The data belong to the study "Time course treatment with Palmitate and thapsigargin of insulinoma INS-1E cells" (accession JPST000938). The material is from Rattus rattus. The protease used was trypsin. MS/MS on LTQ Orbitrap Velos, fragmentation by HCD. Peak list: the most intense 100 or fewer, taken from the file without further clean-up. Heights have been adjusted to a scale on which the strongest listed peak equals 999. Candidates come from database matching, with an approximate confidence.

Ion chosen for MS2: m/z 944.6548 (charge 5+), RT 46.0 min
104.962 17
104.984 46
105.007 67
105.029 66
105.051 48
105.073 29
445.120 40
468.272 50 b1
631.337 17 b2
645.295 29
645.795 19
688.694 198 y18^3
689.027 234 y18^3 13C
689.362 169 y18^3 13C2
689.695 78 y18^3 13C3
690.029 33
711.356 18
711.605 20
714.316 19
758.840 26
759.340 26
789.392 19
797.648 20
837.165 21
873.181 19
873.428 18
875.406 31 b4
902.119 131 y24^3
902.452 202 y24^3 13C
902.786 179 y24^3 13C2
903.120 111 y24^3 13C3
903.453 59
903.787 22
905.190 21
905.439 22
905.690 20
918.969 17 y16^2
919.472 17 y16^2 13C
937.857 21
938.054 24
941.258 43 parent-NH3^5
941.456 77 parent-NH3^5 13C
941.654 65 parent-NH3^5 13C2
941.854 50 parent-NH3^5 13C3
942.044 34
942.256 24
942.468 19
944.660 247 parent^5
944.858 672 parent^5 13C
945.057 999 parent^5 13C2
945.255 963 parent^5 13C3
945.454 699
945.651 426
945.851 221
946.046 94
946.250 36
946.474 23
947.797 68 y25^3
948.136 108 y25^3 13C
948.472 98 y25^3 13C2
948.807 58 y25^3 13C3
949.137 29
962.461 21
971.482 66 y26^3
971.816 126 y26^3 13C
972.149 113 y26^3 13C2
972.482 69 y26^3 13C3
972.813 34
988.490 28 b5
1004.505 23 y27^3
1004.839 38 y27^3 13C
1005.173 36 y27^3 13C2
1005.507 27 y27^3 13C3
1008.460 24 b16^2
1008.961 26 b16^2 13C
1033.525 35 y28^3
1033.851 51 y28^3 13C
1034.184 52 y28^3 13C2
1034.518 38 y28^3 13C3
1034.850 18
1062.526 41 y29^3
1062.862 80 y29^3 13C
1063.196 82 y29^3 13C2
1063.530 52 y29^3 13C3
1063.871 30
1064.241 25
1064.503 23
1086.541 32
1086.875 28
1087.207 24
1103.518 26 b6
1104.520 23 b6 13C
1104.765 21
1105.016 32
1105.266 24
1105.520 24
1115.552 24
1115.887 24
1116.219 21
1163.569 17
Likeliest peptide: [iTRAQ8plex]-YYEDLDEGSSASSVAHPLEGEDARPTPTC[Carbamidomethyl]REEEAVVPVPR
Probability: 90%
Modifications: an iTRAQ 8-plex tag on the N-terminus and carbamidomethylation on C29
Precursor error: +0.6 ppm
Matched intensity: 68%
Cleavages seen: 13 of 39
Protein match: Nucleoporin 214 (Nup214, D4ACK1)
Stretches of unproven order: E3-D4, E7-A11, P17-D22, A23-R24, P25-R40